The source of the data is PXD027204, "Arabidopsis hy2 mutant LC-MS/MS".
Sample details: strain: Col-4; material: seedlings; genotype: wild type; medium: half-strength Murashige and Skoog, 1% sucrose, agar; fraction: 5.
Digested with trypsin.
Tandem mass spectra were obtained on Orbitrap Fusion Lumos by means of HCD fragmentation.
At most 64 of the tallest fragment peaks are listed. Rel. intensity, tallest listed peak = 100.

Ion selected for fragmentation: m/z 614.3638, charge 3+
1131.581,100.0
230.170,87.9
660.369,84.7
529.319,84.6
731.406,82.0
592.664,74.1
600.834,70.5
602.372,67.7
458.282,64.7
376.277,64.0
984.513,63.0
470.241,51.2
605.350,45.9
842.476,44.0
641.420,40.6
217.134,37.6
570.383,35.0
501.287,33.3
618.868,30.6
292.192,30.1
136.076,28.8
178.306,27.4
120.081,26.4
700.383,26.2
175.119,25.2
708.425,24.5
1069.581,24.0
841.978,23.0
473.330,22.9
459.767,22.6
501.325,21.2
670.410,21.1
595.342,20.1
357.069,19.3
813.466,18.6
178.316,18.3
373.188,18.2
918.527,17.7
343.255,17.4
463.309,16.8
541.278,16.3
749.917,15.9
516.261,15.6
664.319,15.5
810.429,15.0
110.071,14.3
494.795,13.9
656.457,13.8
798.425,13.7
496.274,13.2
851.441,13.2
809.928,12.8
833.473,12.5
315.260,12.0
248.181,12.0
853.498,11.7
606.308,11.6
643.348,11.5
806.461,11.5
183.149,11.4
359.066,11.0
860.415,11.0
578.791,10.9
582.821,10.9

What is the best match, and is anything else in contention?
(tmt)-IFDLNRPDAPPK(tmt) [high]

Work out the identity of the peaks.
cleaved tag (230.170) | b8++ (600.834) | y1+ (376.277) | b3+ (605.350) | y4+ (641.420) | y3+ (570.383) | y9++ (618.868) | Imm-F (120.081) | y2+ (473.330) | b1+ (343.255) | y11++ (749.917) | b6++ (494.795) | a1+ (315.260) | y6+ (853.498)

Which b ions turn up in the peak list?
b1, b3, b6 and b8.

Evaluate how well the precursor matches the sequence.
By calculation the m/z is 614.3610, which means an error of +4.5 ppm.